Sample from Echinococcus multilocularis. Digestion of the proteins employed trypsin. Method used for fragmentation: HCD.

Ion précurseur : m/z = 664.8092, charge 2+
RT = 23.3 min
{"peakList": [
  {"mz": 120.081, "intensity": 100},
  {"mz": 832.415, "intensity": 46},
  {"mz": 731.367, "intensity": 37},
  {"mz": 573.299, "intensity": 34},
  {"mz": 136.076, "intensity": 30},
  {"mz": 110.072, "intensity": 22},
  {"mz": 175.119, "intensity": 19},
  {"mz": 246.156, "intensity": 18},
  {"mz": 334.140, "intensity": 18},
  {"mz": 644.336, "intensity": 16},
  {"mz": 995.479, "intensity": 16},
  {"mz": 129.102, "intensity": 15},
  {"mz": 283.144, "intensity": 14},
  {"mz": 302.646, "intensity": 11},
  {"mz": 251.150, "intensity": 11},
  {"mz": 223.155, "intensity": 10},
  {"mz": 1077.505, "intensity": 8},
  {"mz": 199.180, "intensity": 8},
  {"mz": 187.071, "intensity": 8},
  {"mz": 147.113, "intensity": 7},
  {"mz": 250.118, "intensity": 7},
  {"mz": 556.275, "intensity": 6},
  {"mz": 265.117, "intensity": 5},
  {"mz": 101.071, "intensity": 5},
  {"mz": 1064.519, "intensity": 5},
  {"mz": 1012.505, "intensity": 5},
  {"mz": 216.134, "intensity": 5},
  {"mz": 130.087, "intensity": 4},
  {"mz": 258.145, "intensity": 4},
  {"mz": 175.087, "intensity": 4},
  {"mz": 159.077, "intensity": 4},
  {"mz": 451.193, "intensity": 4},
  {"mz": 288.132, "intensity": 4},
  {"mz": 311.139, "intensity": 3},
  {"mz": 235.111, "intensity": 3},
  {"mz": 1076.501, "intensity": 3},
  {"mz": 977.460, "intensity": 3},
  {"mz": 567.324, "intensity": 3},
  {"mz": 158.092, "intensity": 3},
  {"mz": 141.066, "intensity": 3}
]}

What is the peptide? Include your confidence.
- ADFYTSAPTEAR [high]

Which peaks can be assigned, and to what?
120.081 imm F; 136.076 imm Y; 158.092 y1-NH3; 159.077 a2; 175.119 y1; 187.071 b2; 246.156 y2; 265.117 internal YT; 283.144 internal FY-CO; 311.139 internal FY; 334.140 b3; 556.275 y5-NH3; 573.299 y5; 644.336 y6; 731.367 y7; 832.415 y8; 977.460 y9-H2O; 995.479 y9

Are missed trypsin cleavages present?
Count: 0.